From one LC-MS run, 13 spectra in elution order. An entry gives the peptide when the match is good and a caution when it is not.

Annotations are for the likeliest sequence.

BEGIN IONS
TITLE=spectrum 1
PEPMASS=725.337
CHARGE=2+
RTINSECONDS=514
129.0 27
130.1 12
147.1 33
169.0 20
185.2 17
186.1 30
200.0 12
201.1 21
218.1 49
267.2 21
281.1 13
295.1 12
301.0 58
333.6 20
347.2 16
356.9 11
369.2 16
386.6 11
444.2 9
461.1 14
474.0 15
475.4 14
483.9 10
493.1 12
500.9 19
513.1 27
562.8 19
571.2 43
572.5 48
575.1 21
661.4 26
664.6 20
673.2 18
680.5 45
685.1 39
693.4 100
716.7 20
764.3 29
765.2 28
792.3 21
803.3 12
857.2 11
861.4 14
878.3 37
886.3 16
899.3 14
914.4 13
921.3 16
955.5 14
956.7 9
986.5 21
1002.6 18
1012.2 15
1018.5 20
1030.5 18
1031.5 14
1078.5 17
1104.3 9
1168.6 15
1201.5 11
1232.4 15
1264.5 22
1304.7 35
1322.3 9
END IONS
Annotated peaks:
147.1,y1 +K
218.1,y2 +A
347.2,y3 +E
792.3,y7
921.3,y8 +E
461.1,y8^2
1264.5,y11 +DLD
186.1,b2 +GQ
301.0,b3 +D
1232.4,b11
129.0,y1-18
200.0,y2-18
201.1,y2-17
1018.5,y9-18
169.0,b2-17
Peptide: GQDLDEARAM[+15.9949]EAK
Estimated confidence: 0.99

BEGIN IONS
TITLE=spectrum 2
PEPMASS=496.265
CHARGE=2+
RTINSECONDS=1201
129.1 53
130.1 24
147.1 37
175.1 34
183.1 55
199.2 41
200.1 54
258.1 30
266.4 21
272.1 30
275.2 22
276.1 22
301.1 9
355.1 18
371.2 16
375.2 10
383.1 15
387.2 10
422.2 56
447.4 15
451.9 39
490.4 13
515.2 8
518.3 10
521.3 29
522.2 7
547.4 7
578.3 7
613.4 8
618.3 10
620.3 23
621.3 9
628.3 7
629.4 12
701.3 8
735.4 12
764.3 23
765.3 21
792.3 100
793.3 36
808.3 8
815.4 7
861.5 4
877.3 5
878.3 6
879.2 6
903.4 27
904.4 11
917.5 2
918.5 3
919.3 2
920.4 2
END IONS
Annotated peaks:
147.1,y1 +K
275.2,y2 +Q
422.2,y3 +F
521.3,y4 +V
620.3,y5 +V
735.4,y6 +D
792.3,y7 +G
200.1,b2 +AQ
129.1,y1-18
258.1,y2-17
903.4,y8-17
183.1,b2-17
355.1,b4-17
522.2,y4 M+1
621.3,y5 M+1
793.3,y7 M+1
904.4,y8-17 M+1
Peptide: AQGDVVFQK
Estimated confidence: 0.99

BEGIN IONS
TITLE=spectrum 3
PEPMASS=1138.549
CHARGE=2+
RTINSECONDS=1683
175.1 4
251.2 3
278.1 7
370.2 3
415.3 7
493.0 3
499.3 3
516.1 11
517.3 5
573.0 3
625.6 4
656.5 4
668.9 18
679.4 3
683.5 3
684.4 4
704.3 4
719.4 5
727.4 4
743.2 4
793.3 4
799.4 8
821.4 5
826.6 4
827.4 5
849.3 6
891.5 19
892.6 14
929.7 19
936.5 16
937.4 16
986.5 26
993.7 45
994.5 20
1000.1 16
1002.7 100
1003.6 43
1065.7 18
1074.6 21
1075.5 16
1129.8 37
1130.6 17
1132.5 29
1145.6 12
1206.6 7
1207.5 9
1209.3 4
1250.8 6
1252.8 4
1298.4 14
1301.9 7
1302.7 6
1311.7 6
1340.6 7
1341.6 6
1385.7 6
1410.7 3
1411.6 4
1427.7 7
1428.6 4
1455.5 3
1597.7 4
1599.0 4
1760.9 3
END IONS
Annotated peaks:
278.1,y2 +MK
415.3,y3 +H
516.1,y4 +T
679.4,y5 +Y
849.3,y7 +GL
1340.6,y12
1455.5,y13 +D
684.4,b6
821.4,b7 +H
936.5,b8 +D
1298.4,b12
1427.7,b13 +E
1597.7,b15 +GL
1760.9,b16 +Y
1000.1,b18^2 +TH
1410.7,b13-17
656.5,a6
793.3,a7
1065.7,b19^2 or b9-18
1129.8,p-18^2
517.3,y4 M+1
1341.6,y12 M+1
1428.6,b13 M+1
Peptide: RQTLGQHDFSAGEGLYTHMK
Estimated confidence: 0.99

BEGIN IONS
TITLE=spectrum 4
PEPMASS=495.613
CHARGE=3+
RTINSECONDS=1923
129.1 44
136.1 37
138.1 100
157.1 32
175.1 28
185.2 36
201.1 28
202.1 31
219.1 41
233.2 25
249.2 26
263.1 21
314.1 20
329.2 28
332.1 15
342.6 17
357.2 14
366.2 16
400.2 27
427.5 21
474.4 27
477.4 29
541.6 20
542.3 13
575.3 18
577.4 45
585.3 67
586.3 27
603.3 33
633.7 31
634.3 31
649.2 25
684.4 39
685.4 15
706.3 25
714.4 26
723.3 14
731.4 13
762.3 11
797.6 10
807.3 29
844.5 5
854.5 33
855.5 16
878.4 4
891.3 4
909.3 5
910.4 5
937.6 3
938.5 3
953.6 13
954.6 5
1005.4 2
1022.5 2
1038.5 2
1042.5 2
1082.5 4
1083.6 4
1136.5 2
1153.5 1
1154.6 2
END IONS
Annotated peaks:
175.1,y1 +R
329.2,y3 +PG
400.2,y4 +A
585.3,y6 +GK
684.4,y7 +V
342.6,y7^2
797.6,y8 +L
854.5,y9 +G
953.6,y10 +V
477.4,y10^2
1082.5,y11 +E
541.6,y11^2
1153.5,y12 +A
577.4,y12^2
634.3,y13^2 +L
219.1,b2 +AM[+15.9949]
332.1,b3 +L
157.1,y1-18
314.1,b3-18
603.3,a6
202.1,b4^2 or b2-17
586.3,y6 M+1
685.4,y7 M+1
855.5,y9 M+1
954.6,y10 M+1
Peptide: AM[+15.9949]LAEVGLVGKAPGR
Estimated confidence: 0.99

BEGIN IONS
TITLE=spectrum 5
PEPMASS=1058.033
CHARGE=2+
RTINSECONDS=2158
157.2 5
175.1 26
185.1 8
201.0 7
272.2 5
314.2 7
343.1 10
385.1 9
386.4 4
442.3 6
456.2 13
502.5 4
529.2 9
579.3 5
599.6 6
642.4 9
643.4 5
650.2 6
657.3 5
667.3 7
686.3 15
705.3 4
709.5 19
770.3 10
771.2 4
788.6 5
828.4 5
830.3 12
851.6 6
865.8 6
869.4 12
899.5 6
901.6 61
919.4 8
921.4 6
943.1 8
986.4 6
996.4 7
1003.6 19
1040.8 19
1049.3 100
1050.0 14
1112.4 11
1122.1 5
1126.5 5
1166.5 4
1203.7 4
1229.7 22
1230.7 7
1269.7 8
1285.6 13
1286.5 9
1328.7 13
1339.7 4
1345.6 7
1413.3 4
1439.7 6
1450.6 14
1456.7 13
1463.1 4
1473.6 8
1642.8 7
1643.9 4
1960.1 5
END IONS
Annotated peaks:
175.1,y1 +R
686.3,y6
1003.6,y9 +STE
502.5,y9^2
1345.6,y12 +VNE
1473.6,y13 +Q
830.3,y14^2 +W
901.6,y16^2 +AA
185.1,b2 +IA
385.1,b4 +EA
456.2,b5 +A
642.4,b6 +W
770.3,b7 +Q
869.4,b8 +V
1112.4,b10 +NE
442.3,y4-17
899.5,y8-17
986.4,y9-17
1328.7,y12-17
1456.7,y13-17
1642.8,y14-17
1049.3,p-18^2
771.2,b7 M+1
1643.9,y14-17 M+1
Peptide: IAEAAWQVNESTENIGARR
Estimated confidence: 0.99

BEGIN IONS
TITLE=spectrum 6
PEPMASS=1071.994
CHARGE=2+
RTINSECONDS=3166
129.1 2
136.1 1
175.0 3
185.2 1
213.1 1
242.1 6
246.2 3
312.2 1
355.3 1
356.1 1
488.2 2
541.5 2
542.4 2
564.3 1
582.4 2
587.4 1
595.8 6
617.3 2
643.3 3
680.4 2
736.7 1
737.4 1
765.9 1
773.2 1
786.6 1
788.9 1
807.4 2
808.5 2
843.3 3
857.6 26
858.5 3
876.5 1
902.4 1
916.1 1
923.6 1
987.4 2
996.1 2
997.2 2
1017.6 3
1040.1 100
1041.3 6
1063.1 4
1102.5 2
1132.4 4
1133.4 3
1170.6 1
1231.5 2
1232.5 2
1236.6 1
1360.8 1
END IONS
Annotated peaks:
175.0,y1 +R
488.2,y4 +LAE
843.3,y7 +PEE
1063.1,p-18^2
Peptide: [-17.0265]-QMLQEM[+15.9949]GREPTPEELAER
Estimated confidence: 0.80
Next best: [-17.0265]-QM[+15.9949]LQEMGREPTPEELAER (prob. 0.10)
Positional isomers that this scan does not fully resolve.

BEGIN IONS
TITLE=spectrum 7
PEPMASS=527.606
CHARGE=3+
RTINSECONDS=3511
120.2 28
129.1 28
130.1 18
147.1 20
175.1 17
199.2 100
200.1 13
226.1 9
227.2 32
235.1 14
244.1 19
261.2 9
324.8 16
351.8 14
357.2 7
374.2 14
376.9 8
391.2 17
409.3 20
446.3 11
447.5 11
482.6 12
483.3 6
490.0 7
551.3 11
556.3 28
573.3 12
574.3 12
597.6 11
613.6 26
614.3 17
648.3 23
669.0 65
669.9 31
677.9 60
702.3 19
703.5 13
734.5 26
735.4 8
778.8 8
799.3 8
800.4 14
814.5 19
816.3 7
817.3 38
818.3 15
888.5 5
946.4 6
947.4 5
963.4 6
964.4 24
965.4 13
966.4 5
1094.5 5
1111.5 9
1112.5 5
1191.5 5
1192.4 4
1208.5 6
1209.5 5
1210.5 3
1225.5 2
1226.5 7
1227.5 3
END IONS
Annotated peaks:
147.1,y1 +K
244.1,y2 +P
357.2,y3 +I
734.5,y6 +TEF
963.4,y8 +TQ
482.6,y8^2
391.2,b4
669.0,b12^2
129.1,y1-18
226.1,y2-18
227.2,y2-17
946.4,y8-17
120.2,imm. F
735.4,y6 M+1
Peptide: VAYGPETQTEFIPK via the M+1 peak
Estimated confidence: 0.90

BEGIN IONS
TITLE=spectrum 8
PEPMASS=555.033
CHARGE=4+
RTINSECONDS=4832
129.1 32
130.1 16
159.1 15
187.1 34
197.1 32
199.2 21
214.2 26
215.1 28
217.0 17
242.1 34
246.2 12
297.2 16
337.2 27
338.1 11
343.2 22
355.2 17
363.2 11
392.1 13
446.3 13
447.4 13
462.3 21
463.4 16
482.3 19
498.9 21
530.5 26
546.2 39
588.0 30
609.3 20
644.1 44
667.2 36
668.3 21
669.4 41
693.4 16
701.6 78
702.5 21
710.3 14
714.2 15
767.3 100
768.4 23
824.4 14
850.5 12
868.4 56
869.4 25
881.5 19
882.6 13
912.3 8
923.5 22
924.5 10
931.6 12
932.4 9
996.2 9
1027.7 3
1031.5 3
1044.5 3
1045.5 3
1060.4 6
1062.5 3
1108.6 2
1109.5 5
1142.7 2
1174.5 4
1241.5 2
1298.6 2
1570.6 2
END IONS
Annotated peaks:
297.2,y5^2
923.5,y8 +AMK
1060.4,y9 +H
392.1,y10^3 +L
644.1,y11^2 +I
701.6,y12^2 +D
767.3,y13^2 +M
881.5,y15^2 +DN
242.1,b2 +QL
355.2,b3 +L
343.2,b6^2 +TDN
931.6,b8 +MD
1044.5,b9 +I
129.1,y1-18
337.2,b3-18
667.2,b6-18
214.2,a2
924.5,y8 M+1
932.4,b8 M+1
1045.5,b9 M+1
Peptide: QLLTDNMDILHAMKDALM[+15.9949]K
Estimated confidence: 0.65
Next best: QLLTDNMDILHAM[+15.9949]KDALMK (prob. 0.30)
Positional isomers that this scan does not fully resolve.

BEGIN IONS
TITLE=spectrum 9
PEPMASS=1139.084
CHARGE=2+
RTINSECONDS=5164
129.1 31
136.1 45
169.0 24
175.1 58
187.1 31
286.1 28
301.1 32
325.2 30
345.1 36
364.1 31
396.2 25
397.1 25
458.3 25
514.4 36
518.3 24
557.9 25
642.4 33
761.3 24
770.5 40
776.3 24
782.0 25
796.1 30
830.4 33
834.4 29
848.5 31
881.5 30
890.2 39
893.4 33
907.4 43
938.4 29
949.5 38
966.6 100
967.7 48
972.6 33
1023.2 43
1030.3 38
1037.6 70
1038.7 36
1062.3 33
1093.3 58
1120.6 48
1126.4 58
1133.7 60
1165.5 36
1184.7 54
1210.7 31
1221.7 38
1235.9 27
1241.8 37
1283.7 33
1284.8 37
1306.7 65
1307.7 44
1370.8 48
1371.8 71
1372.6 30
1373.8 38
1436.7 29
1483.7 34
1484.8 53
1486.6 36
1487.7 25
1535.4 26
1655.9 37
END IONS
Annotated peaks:
175.1,y1 +R
345.1,y3 +GL
458.3,y4 +L
642.4,y6 +AL
770.5,y8 +GA
966.6,y10 +PV
1037.6,y11 +A
1184.7,y12 +M[+15.9949]
1283.7,y13 +V
1370.8,y14 +S
1483.7,y15 +L
364.1,b3 +M[+15.9949]TD
907.4,b8
1093.3,b10 +SV
776.3,b7-18
967.7,y10 M+1
1038.7,y11 M+1
Peptide: M[+15.9949]TDSNTQLSVM[+15.9949]APVGAALLGLR
Estimated confidence: 0.99

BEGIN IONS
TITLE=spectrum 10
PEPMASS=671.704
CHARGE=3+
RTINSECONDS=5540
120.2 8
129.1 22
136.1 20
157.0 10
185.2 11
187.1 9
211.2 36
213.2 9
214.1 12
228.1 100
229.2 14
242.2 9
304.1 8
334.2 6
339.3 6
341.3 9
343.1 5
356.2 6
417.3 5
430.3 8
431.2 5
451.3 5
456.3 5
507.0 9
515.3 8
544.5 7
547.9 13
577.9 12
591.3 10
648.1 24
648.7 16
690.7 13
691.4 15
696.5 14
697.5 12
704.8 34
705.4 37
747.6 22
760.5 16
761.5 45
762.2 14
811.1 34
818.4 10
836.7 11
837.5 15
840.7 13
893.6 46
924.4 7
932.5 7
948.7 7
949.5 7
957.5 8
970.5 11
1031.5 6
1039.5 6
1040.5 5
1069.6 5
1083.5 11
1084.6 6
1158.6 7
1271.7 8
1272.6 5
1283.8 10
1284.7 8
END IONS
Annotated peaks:
515.3,y4
970.5,y8
1083.5,y9 +I
1283.8,y11 +SL
893.6,y16^2
957.5,y17^2 +Q
228.1,b2 +VQ
341.3,b3 +L
818.4,b15^2
924.4,b17^2 +LV
948.7,y17-18^2
211.2,b2-17
120.2,imm. F
1084.6,y9 M+1
1284.7,y11 M+1
Peptide: VQLNSGMSLIVRAEHLVF
Estimated confidence: 0.99

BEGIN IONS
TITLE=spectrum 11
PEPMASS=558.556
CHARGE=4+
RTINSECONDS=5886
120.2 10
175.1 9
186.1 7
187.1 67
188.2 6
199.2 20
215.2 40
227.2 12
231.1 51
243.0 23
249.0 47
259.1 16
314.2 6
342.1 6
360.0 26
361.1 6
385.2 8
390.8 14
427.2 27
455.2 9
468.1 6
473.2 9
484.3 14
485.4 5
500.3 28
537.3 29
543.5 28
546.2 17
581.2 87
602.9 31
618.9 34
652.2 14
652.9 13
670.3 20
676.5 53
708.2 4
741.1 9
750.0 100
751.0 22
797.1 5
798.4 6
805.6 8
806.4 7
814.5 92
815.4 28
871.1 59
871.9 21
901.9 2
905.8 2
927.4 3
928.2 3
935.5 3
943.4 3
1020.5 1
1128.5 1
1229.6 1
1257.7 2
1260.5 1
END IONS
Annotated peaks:
175.1,y1 +R
385.2,y3 +LP
484.3,y4 +V
243.0,y4^2
670.3,y6 +GE
798.4,y7 +Q
935.5,y8 +H
546.2,y9^2 +R
602.9,y10^2 +L
676.5,y11^2 +F
750.0,y12^2 +F
500.3,y12^3
814.5,y13^2 +E
543.5,y13^3
871.1,y14^2 +L
581.2,y14^3
927.4,y15^2 +L
618.9,y15^3
741.1,y12-18^2
805.6,y13-18^2
259.1,b2-18
360.0,b3-18
473.2,b4-18
708.2,b11-18^2
249.0,a2
537.3,y9-18^2 or y13-18^3
120.2,imm. F
361.1,b3-18 M+1
485.4,y4 M+1
Peptide: EFTLLEFFLRHQGEVLPR
Estimated confidence: 0.99

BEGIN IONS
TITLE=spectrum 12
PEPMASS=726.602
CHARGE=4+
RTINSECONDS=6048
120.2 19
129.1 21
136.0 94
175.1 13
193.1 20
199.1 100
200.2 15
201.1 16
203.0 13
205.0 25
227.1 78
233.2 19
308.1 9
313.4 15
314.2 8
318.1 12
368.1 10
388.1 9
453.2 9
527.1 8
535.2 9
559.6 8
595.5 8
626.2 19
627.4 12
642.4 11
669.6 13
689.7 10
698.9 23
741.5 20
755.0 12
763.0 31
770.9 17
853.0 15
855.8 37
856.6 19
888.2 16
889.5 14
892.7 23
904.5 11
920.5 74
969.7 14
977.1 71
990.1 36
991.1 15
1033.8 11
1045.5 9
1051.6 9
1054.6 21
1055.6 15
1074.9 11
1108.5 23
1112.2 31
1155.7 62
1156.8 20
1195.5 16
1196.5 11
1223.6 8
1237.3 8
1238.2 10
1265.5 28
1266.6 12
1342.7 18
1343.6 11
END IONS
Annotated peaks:
388.1,y4
626.2,y6 +TH
741.5,y7 +D
888.2,y8 +F
1051.6,y9 +Y
1108.5,y10 +G
1195.5,y11 +S
1342.7,y12 +F
990.1,y18^2
1054.6,y19^2 +E
1112.2,y20^2 +D
1155.7,y21^2 +S
770.9,y21^3
1237.3,y22^2 +Y
1265.5,y23^2 +G
227.1,b2 +LL
201.1,y2-17
889.5,b16-18^2
199.1,a2
120.2,imm. F
136.0,imm. Y
1196.5,y11 M+1
Peptide: LLFGYSDEGDITHLFSGYFDTHIGAK
Estimated confidence: 0.99

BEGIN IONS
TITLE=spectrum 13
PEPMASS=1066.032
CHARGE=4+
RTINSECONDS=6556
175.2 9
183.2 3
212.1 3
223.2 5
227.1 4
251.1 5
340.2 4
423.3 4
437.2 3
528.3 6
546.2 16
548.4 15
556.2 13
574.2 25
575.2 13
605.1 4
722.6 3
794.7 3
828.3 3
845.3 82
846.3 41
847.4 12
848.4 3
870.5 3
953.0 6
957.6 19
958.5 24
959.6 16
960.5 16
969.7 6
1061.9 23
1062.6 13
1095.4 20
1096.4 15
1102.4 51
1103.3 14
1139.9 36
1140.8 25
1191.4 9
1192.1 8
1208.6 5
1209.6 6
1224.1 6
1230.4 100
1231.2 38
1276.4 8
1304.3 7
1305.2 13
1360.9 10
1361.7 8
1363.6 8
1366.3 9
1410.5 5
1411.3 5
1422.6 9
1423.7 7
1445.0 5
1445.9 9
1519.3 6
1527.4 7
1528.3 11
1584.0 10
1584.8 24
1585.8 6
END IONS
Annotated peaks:
175.2,y1 +R
845.3,y8
423.3,y8^2
958.5,y9 +L
1095.4,y10 +H
548.4,y10^2
605.1,y11^2 +L
957.6,y25^3
437.2,b4
574.2,b5 +H
1276.4,b11
1191.4,b20^2
1304.3,b22^2 +PE
1360.9,b23^2 +L
1410.5,b24^2 +V
1527.4,b26^2 +SF
1584.0,b27^2 +L
556.2,b5-18
546.2,a5
1230.4,y32^3 or b21-18^2
575.2,b5 M+1
846.3,y8 M+1
959.6,y9 M+1
1096.4,y10 M+1
Peptide: FTTSHPIEFTDDIIEVYRDTPELVSFLHLPVQSGSDR
Estimated confidence: 0.90

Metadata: Protein digestion was performed with trypsin. Spectra were acquired by HCD fragmentation; the instrument was Orbitrap Fusion. Fragment m/z values are accurate only to about 0.5.